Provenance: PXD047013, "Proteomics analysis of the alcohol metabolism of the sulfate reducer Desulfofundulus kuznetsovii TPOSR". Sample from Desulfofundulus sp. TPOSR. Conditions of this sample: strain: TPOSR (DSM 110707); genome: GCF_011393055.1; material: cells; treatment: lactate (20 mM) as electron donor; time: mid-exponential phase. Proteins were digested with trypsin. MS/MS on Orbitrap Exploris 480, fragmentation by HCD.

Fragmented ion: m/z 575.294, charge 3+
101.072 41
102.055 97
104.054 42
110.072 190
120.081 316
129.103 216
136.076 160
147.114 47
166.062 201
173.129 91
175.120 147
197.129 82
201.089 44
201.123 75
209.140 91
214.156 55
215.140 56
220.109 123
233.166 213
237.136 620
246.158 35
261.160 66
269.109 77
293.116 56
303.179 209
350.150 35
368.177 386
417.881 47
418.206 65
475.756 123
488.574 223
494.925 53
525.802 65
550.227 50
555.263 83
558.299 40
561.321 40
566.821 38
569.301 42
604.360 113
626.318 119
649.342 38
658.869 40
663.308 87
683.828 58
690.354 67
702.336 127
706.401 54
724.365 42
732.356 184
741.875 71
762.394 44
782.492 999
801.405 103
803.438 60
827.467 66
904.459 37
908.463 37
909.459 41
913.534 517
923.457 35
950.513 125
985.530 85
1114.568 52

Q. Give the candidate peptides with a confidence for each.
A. LFPDHEALVFHDQR
Posterior probability: 99%

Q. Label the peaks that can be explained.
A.
| m/z | ion |
|---|---|
| 175.120 | y1+ +R |
| 303.179 | y2+ +Q |
| 418.206 | y3+ +D |
| 555.263 | y4+ +H |
| 702.336 | y5+ +F |
| 801.405 | y6+ +V |
| 985.530 | y8+ +AL |
| 1114.568 | y9+ +E |
| 626.318 | y10++ +H |
| 683.828 | y11++ +D |
| 732.356 | y12++ +P |
| 488.574 | y12+++ |
| 261.160 | b2+ +LF |
| 923.457 | b8+ |
| 233.166 | a2+ |
| 550.227 | internal-PDHEA |
| 663.308 | internal-PDHEAL |
| 101.072 | immonium Q |
| 102.055 | immonium E |
| 110.072 | immonium H |
| 120.081 | immonium F |